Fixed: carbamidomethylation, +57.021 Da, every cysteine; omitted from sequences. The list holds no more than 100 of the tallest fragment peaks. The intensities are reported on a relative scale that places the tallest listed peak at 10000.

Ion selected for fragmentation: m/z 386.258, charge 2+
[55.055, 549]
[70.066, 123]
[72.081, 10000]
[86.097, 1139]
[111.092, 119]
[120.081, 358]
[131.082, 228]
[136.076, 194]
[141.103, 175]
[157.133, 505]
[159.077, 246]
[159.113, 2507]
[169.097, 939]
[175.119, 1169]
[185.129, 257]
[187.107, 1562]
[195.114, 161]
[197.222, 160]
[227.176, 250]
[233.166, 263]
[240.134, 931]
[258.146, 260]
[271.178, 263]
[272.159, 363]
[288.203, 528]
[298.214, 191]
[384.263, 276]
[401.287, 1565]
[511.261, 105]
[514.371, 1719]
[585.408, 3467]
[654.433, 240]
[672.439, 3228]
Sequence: VSALLLR
ID confidence: 99%
Modified residues: none | Formula: C35H66N10O9 | Matched intensity: 94% | Source protein: Zn(2)-C6 fungal-type domain-containing protein (SMACR_02872, A0A8S8ZS50) | Location: 365-371 | Protein's organism: Sordaria macrospora | Order taken from the database: none
Peak assignments: 175.12 y1, 288.20 y2, 401.29 y3, 514.37 y4, 585.41 y5, 672.44 y6, 187.11 b2, 258.15 b3, 271.18 y2-17, 384.26 y3-17, 654.43 y6-18, 169.10 b2-18, 240.13 b3-18, 159.11 a2, 131.08 internal SA-28, 157.13 internal AL-28, 159.08 internal SA, 185.13 internal AL, 227.18 internal LL, 272.16 internal SAL, 298.21 internal ALL, 72.08 imm(V), 86.10 imm(L/I)

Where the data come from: Source species: Sordaria macrospora. Conditions of this sample: strain: R19027 (wild type); genotype: wild type; genome: PRJNA391581; material: mycelium; time: 7 days; medium: BMM liquid medium; method: trypsin digestion, pH 8. Cleaved with trypsin.